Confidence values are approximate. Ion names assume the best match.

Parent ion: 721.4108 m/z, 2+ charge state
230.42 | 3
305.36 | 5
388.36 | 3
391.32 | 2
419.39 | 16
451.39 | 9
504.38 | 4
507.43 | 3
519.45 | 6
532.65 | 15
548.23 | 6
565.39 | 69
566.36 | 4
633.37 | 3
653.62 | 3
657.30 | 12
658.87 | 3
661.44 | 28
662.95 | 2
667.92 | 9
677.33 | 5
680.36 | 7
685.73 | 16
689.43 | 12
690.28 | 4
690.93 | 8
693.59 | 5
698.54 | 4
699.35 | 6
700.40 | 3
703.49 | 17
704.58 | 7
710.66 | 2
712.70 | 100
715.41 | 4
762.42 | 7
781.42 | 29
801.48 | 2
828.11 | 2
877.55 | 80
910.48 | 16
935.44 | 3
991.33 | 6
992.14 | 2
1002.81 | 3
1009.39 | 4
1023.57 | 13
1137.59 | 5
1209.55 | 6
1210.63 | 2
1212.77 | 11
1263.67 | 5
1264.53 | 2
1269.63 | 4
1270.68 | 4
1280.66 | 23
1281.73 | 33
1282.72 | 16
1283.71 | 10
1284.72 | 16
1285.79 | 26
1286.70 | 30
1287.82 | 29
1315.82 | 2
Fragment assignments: 712.70 = prec-H2O++ | 877.55 = b5 | 565.39 = y2 | 781.42 = y4 | 661.44 = b3 | 419.39 = b1 | 910.48 = y5 | 1023.57 = y6 | 451.39 = y1 | 762.42 = b4 | 680.36 = y3 | 566.36 = y2 isotope | 504.38 = a2 | 633.37 = a3
Suggested sequence: (+304.21)-NLETDNK(+304.21) 0.99
Molecular formula: C49[13C]14H106N12[15N]4O21; Calculated mass: 1440.8070 Da; Bonds covered: 6 of 6; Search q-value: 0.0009; Protein match: RecQ-mediated genome instability protein 1 (RMI1, Q9H9A7); Residues: 420-426; Protein's organism: Homo sapiens; Residues the ladder does not order: none

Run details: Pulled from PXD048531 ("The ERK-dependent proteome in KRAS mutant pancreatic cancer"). The sample analysed here came from Homo sapiens. Sample details: material: cultured cells; health: pancreatic ductal adenocarcinoma (KRAS mutant); extract: total peptides (global proteome); multiplexed conditions: SCH772984 1 uM vs vehicle (DMSO), 1 h and 24 h; fraction: 15. Digested with trypsin. These are CID spectra acquired on Orbitrap Fusion Lumos. MS2 resolution: low (0.5 m/z tolerance).